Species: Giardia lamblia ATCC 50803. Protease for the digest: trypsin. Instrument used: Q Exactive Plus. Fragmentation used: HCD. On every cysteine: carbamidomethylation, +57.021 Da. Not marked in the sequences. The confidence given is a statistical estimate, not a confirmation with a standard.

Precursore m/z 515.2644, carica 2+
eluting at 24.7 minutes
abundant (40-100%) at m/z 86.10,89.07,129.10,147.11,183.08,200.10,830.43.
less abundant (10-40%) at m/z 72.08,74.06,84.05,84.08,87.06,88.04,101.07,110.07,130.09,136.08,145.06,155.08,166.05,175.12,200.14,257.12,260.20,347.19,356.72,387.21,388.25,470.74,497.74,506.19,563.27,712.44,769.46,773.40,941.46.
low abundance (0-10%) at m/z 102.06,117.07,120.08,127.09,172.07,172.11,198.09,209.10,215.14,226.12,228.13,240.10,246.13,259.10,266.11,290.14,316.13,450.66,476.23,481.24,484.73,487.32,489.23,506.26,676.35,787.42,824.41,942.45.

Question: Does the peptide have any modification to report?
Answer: The answer is no.

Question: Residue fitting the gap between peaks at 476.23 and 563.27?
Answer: Here the gap is 87.04, a match for serine (S) with its residue mass of 87.03.

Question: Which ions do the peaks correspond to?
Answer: 147.11 (y1), 347.19 (y3), 476.23 (y4), 563.27 (y5), 676.35 (y6), 773.40 (y7), 387.21 (y7++), 830.43 (y8), 200.10 (b2), 257.12 (b3), 129.10 (y1-H2O), 130.09 (y1-NH3), 941.46 (y9-NH3), 470.74 (y9-H2O++), 183.08 (b2-NH3), 240.10 (b3-NH3), 172.11 (a2), 506.26 (precursor-H2O++), 127.09 (int GP-CO), 155.08 (int GP), 84.05 (immonium E-H2O), 84.08 (immonium K-NH3), 86.10 (immonium L/I), 101.07 (immonium Q), 102.06 (immonium E)

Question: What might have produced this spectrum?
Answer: AQGPLSEAEK 99%